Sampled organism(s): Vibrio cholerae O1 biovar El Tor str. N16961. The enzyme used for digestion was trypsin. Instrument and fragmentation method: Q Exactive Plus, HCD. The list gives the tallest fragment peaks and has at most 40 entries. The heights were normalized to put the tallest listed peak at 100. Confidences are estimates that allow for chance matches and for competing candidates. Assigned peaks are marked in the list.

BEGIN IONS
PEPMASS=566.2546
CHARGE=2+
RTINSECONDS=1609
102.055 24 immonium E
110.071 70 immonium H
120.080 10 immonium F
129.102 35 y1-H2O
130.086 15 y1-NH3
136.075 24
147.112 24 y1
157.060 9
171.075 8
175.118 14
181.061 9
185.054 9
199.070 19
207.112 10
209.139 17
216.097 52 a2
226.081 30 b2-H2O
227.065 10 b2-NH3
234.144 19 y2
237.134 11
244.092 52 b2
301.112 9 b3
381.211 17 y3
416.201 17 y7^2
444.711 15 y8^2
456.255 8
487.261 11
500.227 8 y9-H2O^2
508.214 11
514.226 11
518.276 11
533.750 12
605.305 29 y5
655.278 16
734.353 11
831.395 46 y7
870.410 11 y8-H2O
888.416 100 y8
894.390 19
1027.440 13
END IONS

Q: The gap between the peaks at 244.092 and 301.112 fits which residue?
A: Spacing 57.020 -> glycine (G), residue mass 57.021.

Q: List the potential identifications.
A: NEGPESHFSK
Confidence: 0.99

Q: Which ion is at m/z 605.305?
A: m/z 605.305 is labelled y5, which refers to the last 5 residues (SHFSK), charge 1+.